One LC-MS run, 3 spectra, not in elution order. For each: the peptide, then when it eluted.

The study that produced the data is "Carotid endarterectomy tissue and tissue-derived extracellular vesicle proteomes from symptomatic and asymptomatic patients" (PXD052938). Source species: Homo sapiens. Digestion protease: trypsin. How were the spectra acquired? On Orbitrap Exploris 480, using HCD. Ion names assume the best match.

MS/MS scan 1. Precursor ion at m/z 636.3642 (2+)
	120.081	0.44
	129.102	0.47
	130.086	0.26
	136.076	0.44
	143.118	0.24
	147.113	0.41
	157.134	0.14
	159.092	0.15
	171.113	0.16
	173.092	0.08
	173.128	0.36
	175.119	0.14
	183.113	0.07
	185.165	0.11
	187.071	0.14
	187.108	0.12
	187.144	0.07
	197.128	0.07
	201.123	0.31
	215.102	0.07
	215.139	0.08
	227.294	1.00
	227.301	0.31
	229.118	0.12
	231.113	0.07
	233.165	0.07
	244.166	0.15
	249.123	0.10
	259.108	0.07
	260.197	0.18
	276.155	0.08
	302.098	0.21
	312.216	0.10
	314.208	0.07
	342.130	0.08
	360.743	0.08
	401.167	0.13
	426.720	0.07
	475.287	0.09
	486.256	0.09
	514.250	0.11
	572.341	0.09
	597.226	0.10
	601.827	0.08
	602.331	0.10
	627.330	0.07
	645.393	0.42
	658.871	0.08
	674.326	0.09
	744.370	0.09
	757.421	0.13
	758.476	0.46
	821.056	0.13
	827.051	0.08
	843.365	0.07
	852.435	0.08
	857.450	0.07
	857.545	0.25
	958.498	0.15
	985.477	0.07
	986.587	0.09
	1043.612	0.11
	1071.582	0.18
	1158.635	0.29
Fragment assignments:
129.102 → y1-H2O
130.086 → y1-NH3
147.113 → y1
201.123 → a2
229.118 → b2
260.197 → y2
302.098 → internal-DGE
401.167 → internal-DGEV
475.287 → y4
486.256 → a5
514.250 → b5
627.330 → b6
645.393 → y6
758.476 → y7
857.545 → y8
986.587 → y9
1043.612 → y10
1158.635 → y11
Best candidate: LDGEVIGINTLK
Confidence: 0.99
Competing matches: none found
Elution time: 53.4 minutes

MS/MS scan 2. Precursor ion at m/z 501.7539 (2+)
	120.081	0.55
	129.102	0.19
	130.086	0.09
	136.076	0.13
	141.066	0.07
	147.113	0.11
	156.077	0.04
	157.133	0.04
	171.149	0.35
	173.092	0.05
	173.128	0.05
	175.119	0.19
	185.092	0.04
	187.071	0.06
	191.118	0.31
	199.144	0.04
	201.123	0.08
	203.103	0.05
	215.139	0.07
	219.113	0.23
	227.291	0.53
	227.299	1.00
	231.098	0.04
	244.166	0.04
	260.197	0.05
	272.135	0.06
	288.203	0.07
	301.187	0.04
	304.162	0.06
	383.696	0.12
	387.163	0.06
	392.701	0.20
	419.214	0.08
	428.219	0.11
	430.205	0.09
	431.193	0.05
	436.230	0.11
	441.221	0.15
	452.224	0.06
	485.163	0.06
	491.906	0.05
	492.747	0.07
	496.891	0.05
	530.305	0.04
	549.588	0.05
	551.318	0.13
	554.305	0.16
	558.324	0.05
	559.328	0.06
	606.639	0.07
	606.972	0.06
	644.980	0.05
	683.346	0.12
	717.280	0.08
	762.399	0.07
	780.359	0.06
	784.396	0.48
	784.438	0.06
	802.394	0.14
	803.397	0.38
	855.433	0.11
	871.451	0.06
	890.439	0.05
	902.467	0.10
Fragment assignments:
120.081 → imm(F)
175.119 → y1
191.118 → a2
219.113 → b2
304.162 → y2
383.696 → y6-H2O^2+
392.701 → y6^2+
419.214 → y7-H2O^2+
428.219 → y7^2+
431.193 → b4-H2O
441.221 → y3
492.747 → precursor-H2O^2+
554.305 → y4
683.346 → y5
784.396 → y6
855.433 → y7
Best candidate: FATELHER
Confidence: 0.99
Competing matches: none found
Elution time: 12.5 minutes

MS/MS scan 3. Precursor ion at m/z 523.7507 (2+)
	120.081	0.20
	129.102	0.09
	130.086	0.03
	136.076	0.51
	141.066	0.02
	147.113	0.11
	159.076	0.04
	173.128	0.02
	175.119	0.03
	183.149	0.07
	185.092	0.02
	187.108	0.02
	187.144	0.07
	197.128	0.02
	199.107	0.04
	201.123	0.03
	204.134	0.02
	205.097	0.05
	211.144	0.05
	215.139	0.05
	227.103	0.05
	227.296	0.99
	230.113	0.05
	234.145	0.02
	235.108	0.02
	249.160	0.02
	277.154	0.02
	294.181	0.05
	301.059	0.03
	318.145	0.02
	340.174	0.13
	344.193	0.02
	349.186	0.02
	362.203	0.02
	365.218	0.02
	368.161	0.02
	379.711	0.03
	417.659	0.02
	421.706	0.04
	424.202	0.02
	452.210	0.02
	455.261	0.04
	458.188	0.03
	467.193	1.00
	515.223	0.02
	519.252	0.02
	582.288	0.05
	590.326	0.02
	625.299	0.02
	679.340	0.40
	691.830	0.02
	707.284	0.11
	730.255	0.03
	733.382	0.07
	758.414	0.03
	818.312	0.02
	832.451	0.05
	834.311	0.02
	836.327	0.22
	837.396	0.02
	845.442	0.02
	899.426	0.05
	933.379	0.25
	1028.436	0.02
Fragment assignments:
120.081 → imm(F)
129.102 → y1-H2O
130.086 → y1-NH3
136.076 → imm(Y)
147.113 → y1
205.097 → b2
234.145 → y2
318.145 → internal-GYP
340.174 → y6^2+
344.193 → y3-H2O
362.203 → y3
368.161 → b3
421.706 → y7^2+
582.288 → y5
679.340 → y6
899.426 → y8
Best candidate: FGYPGYQSK
Confidence: 0.99
Competing matches: none found
Elution time: 26.6 minutes